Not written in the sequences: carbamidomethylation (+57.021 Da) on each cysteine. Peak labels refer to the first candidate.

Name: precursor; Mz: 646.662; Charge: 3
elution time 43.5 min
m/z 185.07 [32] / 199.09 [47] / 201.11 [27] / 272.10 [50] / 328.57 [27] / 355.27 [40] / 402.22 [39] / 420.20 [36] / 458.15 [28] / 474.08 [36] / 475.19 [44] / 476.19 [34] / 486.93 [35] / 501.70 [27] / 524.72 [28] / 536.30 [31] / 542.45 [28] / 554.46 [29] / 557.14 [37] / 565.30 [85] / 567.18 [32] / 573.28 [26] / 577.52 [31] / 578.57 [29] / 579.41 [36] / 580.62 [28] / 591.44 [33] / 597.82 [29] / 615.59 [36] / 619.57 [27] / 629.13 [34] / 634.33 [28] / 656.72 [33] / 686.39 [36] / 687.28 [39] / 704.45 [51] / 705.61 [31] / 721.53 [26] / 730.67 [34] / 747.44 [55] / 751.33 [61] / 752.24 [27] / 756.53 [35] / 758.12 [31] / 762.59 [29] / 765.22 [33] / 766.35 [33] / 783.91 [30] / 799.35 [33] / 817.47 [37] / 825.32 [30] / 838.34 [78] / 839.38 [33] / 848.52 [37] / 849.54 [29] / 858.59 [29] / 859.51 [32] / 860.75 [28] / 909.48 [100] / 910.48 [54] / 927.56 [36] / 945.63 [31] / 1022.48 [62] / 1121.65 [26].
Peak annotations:
- 565.30: y5
- 751.33: y7
- 838.34: y8
- 909.48: y9
- 1022.48: y10
- 1121.65: y11
- 475.19: b5
- 704.45: b8
- 817.47: b9
- 458.15: b5-NH3
- 687.28: b15²⁺ or b8-NH3
- 705.61: b8 iso1
- 752.24: y7 iso1
- 839.38: y8 iso1
- 910.48: y9 iso1
Best candidate: ASQSTSAAIVLASSVSDESK, 90%
Modified residues: none
Chemical formula: C79H136N22O34
Matched intensity: 32%
Bond coverage: 8 of 19
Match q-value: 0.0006
Order not shown by the fragments: A1-T5, S6-A8, S14-V15, S16-K20

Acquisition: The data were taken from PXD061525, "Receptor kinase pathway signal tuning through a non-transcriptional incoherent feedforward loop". In terms of species, the sample is from Arabidopsis thaliana. Sample conditions: treatment: CLE45 peptide; material: roots; dose: 20 nM; time: 3 h treatment; extract: anti-GFP immunoprecipitate, gel lane 15-250 kDa. enzyme=trypsin. Measured on Orbitrap Fusion. Fragment masses are of low resolution, good to about 0.5 m/z.